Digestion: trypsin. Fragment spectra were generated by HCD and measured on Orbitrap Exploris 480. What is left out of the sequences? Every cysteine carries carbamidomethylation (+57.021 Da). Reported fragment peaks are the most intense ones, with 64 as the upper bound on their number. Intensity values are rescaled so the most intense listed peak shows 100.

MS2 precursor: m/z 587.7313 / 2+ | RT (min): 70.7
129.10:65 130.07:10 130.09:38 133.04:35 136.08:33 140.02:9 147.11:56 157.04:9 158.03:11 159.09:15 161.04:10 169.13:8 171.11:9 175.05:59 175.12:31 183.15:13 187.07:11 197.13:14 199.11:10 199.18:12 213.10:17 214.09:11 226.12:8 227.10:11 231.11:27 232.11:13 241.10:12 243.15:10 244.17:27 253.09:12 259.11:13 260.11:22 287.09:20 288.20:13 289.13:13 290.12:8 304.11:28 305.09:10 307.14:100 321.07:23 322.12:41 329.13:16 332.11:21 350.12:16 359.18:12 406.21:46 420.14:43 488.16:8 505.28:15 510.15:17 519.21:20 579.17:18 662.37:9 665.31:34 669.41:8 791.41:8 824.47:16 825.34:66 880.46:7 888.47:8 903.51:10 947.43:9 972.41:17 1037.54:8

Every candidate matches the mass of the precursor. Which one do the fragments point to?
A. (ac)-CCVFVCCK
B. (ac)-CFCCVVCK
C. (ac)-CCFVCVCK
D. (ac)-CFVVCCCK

Answer: B, (ac)-CFCCVVCK.

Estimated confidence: good, 90%
Peak annotations: 129.10: y1-H2O | 130.09: y1-NH3 | 133.04: C(cam) immonium | 147.11: y1 | 175.05: a1 | 232.11: internal CV-CO | 260.11: internal CV | 290.12: y2-NH3 | 307.14: y2 | 321.07: internal CC | 322.12: a2 | 332.11: b2-H2O | 350.12: b2 | 359.18: internal CVV | 406.21: y3 | 420.14: internal CCV | 505.28: y4 | 510.15: b3 | 519.21: internal CCVV | 665.31: y5 | 825.34: y6 | 972.41: y7